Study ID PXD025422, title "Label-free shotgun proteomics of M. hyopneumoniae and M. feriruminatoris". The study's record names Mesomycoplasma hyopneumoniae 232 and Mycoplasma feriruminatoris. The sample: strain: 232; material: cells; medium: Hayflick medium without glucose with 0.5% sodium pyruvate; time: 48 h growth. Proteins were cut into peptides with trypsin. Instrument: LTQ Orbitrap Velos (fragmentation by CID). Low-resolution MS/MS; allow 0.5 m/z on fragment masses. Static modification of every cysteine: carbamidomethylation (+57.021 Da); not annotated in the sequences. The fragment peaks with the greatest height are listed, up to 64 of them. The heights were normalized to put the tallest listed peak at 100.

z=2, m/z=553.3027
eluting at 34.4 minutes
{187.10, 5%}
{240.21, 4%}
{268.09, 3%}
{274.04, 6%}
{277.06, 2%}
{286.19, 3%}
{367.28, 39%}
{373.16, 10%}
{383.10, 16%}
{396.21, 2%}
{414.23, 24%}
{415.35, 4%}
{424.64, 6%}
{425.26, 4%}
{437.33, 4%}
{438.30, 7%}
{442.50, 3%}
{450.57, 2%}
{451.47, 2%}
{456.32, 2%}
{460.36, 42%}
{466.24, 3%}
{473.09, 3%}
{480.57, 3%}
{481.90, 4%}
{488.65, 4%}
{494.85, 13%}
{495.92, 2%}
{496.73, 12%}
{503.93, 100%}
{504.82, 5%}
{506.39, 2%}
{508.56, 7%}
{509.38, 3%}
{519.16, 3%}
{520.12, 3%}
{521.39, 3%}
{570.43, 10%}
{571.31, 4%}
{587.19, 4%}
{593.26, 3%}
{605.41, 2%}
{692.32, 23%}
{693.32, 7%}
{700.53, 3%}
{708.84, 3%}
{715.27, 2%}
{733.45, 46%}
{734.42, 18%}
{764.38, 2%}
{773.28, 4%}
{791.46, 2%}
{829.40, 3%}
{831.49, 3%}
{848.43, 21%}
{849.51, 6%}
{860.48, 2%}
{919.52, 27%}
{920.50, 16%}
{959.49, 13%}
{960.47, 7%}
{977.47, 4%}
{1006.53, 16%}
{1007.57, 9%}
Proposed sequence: VSADYRPGLK (prob. 0.99)
Modified residues: none; Elemental formula: C49H80N14O15; Matched intensity: 76%; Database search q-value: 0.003; Taxon: Mesomycoplasma hyopneumoniae; Observed mass: 1104.591 Da; Order not shown by the fragments: P7-L9
Peak identities: 503.93 y9²⁺; 733.45 y6; 460.36 y8²⁺; 367.28 y6²⁺; 919.52 y8; 414.23 y4; 692.32 b6; 848.43 y7; 734.42 y6 M+1; 1006.53 y9; 920.50 y8 M+1; 494.85 y9-H2O²⁺; 959.49 b9; 570.43 y5; 373.16 b4; 1007.57 y9 M+1; 693.32 b6 M+1; 960.47 b9 M+1; 849.51 y7 M+1; 187.10 b2; 240.21 b3-H2O; 415.35 y4 M+1; 571.31 y5 M+1; 831.49 y7-NH3; 829.40 b8-NH3; 396.21 y4-H2O